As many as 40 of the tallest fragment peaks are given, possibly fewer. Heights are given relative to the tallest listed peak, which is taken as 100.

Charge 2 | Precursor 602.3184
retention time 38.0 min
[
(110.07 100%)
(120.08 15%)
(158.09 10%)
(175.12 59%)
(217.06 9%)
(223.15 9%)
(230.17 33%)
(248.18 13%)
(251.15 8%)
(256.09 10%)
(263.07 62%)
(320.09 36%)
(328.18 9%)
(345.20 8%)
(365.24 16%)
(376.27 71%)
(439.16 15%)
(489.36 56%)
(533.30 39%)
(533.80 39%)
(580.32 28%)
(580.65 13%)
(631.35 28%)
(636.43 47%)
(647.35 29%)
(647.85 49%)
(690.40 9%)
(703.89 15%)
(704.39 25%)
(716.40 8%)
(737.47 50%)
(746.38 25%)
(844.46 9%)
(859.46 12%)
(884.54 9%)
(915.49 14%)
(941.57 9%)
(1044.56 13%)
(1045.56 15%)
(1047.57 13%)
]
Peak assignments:
- y1 +K(+229.16), 376.27
- y2 +I, 489.36
- y3 +F, 636.43
- y4 +T, 737.47
- y5 +F, 884.54
- y6 +G, 941.57
- b2 +M(+15.99)D, 263.07
- b3 +G, 320.09
- b3-CH4SO, 256.09
- Imm-F, 120.08
- intact tag, 230.17
Best hit: M(+15.99)DGFTFIK(+229.16) [0.99]
Molecular formula: C53[13C]4H87N10[15N]O15S | Monoisotopic mass: 1202.6208 Da | Mass error: +1.2 ppm | Explained intensity: 38% | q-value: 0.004 | Protein: Response regulator (DQK91_12890, A0A6P1ZEL6) | Position in protein: 60-67 | Precursor neutral mass: 1202.622 Da | Order taken from the database: M1-D2

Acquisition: Sampled organism(s): Oceanidesulfovibrio marinus. The sample: run type: fraction series; strain: CS1; material: cells. Peptides were produced with trypsin as the protease. The spectra come from Q Exactive Plus, and fragmentation was by HCD.